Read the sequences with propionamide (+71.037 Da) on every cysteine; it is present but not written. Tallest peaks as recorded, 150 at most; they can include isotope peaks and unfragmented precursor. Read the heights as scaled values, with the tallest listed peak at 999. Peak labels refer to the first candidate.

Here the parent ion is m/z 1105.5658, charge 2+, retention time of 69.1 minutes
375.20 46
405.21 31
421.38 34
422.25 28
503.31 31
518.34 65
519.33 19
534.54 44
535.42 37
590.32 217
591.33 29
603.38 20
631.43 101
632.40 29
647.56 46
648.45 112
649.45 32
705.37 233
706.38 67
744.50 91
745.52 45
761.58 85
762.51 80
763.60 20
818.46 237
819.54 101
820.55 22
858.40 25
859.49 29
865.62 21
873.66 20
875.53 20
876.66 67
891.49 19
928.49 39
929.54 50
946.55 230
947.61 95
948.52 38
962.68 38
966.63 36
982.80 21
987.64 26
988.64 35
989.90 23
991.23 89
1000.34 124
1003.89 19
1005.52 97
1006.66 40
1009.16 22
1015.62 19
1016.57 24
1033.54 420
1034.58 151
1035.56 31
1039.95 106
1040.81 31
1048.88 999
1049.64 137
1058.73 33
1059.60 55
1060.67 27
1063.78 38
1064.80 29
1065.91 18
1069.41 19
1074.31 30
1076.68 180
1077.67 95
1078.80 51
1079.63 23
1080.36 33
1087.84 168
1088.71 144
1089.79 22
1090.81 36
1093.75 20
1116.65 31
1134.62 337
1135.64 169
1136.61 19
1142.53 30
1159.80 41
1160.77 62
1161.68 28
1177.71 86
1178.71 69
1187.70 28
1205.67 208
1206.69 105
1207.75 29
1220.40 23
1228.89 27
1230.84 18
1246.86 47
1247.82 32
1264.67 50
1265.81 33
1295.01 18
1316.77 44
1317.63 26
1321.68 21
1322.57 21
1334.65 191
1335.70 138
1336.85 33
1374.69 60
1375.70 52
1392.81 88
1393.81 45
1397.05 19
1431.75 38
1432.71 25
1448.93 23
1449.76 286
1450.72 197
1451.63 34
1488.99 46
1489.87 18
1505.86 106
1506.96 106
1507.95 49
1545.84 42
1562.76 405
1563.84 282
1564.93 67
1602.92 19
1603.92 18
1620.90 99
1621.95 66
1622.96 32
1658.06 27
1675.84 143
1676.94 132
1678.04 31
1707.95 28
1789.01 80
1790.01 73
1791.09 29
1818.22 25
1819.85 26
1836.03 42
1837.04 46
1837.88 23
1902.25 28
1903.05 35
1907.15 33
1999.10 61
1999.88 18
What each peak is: 375.20 = y3+ +AER, 503.31 = y4+ +Q, 590.32 = y5+ +S, 705.37 = y6+ +D, 818.46 = y7+ +L, 946.55 = y8+ +Q, 1033.54 = y9+ +S, 1134.62 = y10+ +T, 1205.67 = y11+ +A, 603.38 = y11++, 1334.65 = y12+ +E, 1449.76 = y13+ +D, 1562.76 = y14+ +L, 1675.84 = y15+ +I, 1789.01 = y16+ +L, 1999.10 = y18+ +PI, 1000.34 = y18++, 1048.88 = y19++ +P, 535.42 = b5+, 648.45 = b6+ +I, 761.58 = b7+ +L, 876.66 = b8+ +D, 1005.52 = b9+ +E, 1076.68 = b10+ +A, 1177.71 = b11+ +T, 1264.67 = b12+ +S, 1392.81 = b13+ +Q, 1505.86 = b14+ +L, 1620.90 = b15+ +D, 1707.95 = b16+ +S, 1836.03 = b17+ +Q, 1907.15 = b18+ +A, 928.49 = y8-H2O+, 929.54 = y8-NH3+, 1016.57 = y9-NH3+, 1116.65 = y10-H2O+, 1187.70 = y11-H2O+, 1431.75 = y13-H2O+, 1545.84 = y14-NH3+, 991.23 = y18-H2O++, 405.21 = b4-NH3+, 518.34 = b5-NH3+, 631.43 = b6-NH3+, 744.50 = b7-NH3+, 859.49 = b8-NH3+, 987.64 = b9-H2O+, 988.64 = b9-NH3+, 1058.73 = b10-H2O+, 1059.60 = b10-NH3+, 1374.69 = b13-H2O+, 1602.92 = b15-H2O+, 519.33 = b5-NH3+ isotope, 591.33 = y5+ isotope, 632.40 = b6-NH3+ isotope, 649.45 = b6+ isotope, 706.38 = y6+ isotope, 745.52 = b7-NH3+ isotope, 819.54 = y7+ isotope, 947.61 = y8+ isotope, 1006.66 = b9+ isotope, 1034.58 = y9+ isotope, 1060.67 = b10-NH3+ isotope, 1077.67 = b10+ isotope, 1135.64 = y10+ isotope, 1178.71 = b11+ isotope, 1206.69 = y11+ isotope, 1265.81 = b12+ isotope, 1335.70 = y12+ isotope, 1393.81 = b13+ isotope, 1450.72 = y13+ isotope, 1506.96 = b14+ isotope, 1563.84 = y14+ isotope, 1621.95 = b15+ isotope, 1676.94 = y15+ isotope, 1790.01 = y16+ isotope, 1837.04 = b17+ isotope
Best candidate: NPPILILDEATSQLDSQAER [99%]
Modified residues: none; Chemical formula: C94H156N26O35; Mass error: -2.5 ppm; Matched intensity: 76%; Bond coverage: 17 of 19; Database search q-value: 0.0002; Neutral mass: 2209.117 Da

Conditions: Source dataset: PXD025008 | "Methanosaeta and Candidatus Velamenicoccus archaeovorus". Recorded for this sample: run type: fraction series; organism: Methanosaeta and Candidatus Velamenicoccus archaeovorus (enrichment culture); material: cells; medium: methanogenic medium with limonene as carbon source; extract: 10 000 S pellet (10kS cells); fraction: gel slice 02. Proteolysis: trypsin. Run on LTQ Orbitrap Velos, fragmented with CID. MS2 resolution: low (0.5 m/z tolerance).